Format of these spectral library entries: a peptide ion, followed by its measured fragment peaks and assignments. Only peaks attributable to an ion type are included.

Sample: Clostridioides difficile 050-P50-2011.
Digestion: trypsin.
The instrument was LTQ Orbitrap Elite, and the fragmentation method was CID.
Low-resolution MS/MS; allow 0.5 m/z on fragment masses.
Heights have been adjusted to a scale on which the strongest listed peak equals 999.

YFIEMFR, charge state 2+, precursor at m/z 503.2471
283.1 505 a2
311.1 449 b2
322.3 36 y2
424.2 111 b3
453.4 70 y3
494.5 280 parent-H2O^2
553.3 34 b4
564.3 34 y4-H2O
582.3 273 y4
583.3 105 y4 M+1
684.4 27 b5
695.4 999 y5
696.4 361 y5 M+1
842.5 56 y6
Probability: 98%

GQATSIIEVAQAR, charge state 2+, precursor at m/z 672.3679
246.2 63 y2
358.2 48 b4
374.2 401 y3
445.3 530 y4 or b5
540.3 219 b6-H2O
544.4 346 y5
545.4 54 y5 M+1
558.3 293 b6
559.3 59 b6 M+1
580.0 41 y11^2
643.4 41 a7
653.4 156 b7-H2O
663.5 538 parent-H2O^2
782.4 59 b8-H2O
786.5 999 y7
787.6 329 y7 M+1
800.5 125 b8
801.4 40 b8 M+1
881.6 121 y8-H2O or b9-H2O
899.6 548 y8
900.6 183 y8 M+1
952.6 66 b10-H2O
970.6 276 b10
971.6 97 b10 M+1
986.6 204 y9
987.6 118 y9 M+1
1087.7 161 y10
1088.8 67 y10 M+1
1098.7 95 b11
1099.7 46 b11 M+1
1158.8 134 y11
1159.8 90 y11 M+1
1169.7 49 b12
Probability: 99%

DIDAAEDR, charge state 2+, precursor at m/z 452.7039
201.2 448 a2
229.2 192 b2
344.1 122 b3
415.3 107 b4
419.1 156 y3
443.5 999 parent-H2O^2
486.3 54 b5
490.3 164 y4
676.4 940 y6
677.4 208 y6 M+1
Probability: 90%

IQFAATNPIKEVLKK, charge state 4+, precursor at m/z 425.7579
242.1 111 b2
389.3 26 b3
460.3 21 b4
478.0 166 y8^2
487.2 999 y4 or y13^3
531.3 34 b5
585.6 85 y10^2
621.1 293 y11^2
656.7 90 y12^2 or b12^2
Probability: 99%

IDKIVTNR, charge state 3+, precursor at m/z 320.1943
175.1 23 y1
229.1 23 b2
271.3 182 y2-H2O
285.3 47 b5^2
289.2 35 y2
302.2 88 y5^2
365.8 132 y6^2
390.2 130 y3
391.2 20 y3 M+1
414.4 114 y7-H2O^2
423.4 999 y7^2
489.3 29 y4
602.5 26 y5
Probability: 99%

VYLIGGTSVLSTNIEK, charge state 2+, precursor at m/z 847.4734
263.1 121 b2
376.2 314 b3
461.4 89 a4
489.4 230 b4
518.4 130 a5
546.4 119 b5
604.5 225 y5
686.5 211 b7-H2O
687.6 90 b7-H2O M+1
691.4 699 y6
692.5 182 y6 M+1
716.6 508 y14^2
773.5 133 b8-H2O
791.4 108 b8
804.6 678 y7
805.6 346 y7 M+1
838.8 251 parent-H2O^2
872.6 292 b9-H2O
890.6 172 b9
903.5 208 y8
904.6 141 y8 M+1
985.7 205 b10-H2O
986.7 136 b10-H2O M+1
990.7 382 y9
991.7 201 y9 M+1
1003.6 241 b10
1004.7 114 b10 M+1
1072.6 129 b11-H2O
1073.7 102 b11-H2O M+1
1091.7 200 y10
1148.6 444 y11
1149.7 255 y11 M+1
1187.6 201 y12-H2O
1205.7 999 y12
1206.8 590 y12 M+1
1318.8 437 y13
1319.8 223 y13 M+1
1548.0 88 b15
Probability: 99%